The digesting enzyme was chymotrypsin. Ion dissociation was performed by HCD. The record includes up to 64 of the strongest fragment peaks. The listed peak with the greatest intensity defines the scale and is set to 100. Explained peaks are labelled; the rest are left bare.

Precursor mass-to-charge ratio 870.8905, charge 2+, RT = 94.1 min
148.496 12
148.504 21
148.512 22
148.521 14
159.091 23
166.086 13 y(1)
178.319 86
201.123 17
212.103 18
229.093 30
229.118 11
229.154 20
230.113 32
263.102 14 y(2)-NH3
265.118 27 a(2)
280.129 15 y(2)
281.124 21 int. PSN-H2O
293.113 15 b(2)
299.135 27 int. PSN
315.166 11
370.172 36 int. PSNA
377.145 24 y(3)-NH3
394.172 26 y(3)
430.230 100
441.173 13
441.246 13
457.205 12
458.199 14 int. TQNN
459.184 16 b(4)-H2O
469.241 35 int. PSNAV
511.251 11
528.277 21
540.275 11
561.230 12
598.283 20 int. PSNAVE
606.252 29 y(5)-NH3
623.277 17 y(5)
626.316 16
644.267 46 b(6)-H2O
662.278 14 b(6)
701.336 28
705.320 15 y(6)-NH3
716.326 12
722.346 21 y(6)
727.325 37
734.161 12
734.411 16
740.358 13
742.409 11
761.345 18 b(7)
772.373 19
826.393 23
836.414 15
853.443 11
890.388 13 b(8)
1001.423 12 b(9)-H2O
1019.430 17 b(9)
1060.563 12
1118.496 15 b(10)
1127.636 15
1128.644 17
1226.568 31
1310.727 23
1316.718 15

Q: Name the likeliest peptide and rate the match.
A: EYPSNAVEEVTQNNF (99%)

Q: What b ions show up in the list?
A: b2, b6, b7, b8, b9 and b10.

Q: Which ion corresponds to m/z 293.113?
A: Ion: b(2). m/z: 293.113. Corresponds to the first 2 residues (EY), charge 1+.

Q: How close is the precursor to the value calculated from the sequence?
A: With a calculated m/z of 870.8892, the error comes to +1.5 ppm.

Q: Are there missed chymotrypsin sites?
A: None.